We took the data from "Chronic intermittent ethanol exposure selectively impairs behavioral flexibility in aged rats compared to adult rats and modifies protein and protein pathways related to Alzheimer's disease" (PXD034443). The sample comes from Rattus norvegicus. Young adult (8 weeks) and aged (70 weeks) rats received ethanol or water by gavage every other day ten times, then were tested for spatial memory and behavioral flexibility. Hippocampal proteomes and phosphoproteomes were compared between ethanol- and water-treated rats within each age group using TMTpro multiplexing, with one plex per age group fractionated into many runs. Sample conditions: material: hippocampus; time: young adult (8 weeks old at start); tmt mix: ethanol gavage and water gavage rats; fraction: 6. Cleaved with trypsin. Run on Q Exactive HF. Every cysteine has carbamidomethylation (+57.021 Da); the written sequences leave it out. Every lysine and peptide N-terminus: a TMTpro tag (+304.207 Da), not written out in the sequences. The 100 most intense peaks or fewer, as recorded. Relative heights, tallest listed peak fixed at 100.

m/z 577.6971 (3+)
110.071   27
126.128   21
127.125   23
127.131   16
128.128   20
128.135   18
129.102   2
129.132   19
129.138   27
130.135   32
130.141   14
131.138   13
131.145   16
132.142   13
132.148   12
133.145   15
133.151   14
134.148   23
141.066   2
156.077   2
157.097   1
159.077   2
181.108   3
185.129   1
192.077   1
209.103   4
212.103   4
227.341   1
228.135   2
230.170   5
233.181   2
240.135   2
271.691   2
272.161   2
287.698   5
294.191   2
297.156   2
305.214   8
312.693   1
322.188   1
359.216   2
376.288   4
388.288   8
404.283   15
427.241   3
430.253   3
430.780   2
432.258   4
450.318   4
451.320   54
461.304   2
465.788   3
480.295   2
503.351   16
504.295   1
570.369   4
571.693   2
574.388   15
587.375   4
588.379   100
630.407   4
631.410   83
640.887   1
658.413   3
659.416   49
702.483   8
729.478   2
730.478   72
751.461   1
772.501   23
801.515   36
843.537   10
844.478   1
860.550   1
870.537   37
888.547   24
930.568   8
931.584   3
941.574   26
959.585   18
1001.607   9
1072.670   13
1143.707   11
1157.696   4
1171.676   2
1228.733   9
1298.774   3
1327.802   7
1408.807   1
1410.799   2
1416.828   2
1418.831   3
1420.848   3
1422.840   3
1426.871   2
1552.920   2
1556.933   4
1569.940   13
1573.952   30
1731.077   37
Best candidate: VVAGVASALAHK (almost certain)
Share of listed intensity explained: 88%
Neutral mass: 1730.069 Da
Labelled peaks:
y2+: 588.38
b4+: 631.41
b5+: 730.48
y1+: 451.32
y3+: 659.42
b7-H2O+: 870.54
precursor+: 1731.08
b6+: 801.52
reporter: 130.14
reporter: 129.14
immonium H: 110.07
b8-H2O+: 941.57
b7+: 888.55
reporter: 127.13
reporter: 134.15
y4+: 772.50
reporter: 126.13
reporter: 128.13
reporter: 129.13
b8+: 959.59
reporter: 128.14
b2+: 503.35
reporter: 131.15
reporter: 127.13
b1+: 404.28
reporter: 133.15
b3+: 574.39
reporter: 133.15
reporter: 130.14
reporter: 132.14
reporter: 131.14
b9+: 1072.67
reporter: 132.15
b10+: 1143.71
y5+: 843.54
y10+: 1228.73
y7+: 1001.61
cleaved tag: 305.21
a5+: 702.48
y6+: 930.57
y11+: 1327.80
a1+: 376.29
y9+: 1157.70
AH internal: 209.10
y2-H2O+: 570.37
y6++: 465.79
a8+: 931.58
AH-CO internal: 181.11
AS internal: 159.08
GV-CO internal: 129.10
SAL internal: 272.16
precursor-H2O+++: 571.69
VAG internal: 228.14
AS-H2O internal: 141.07
a7+: 860.55
AL internal: 185.13
b11++: 640.89
GV internal: 157.10
LAH internal: 322.19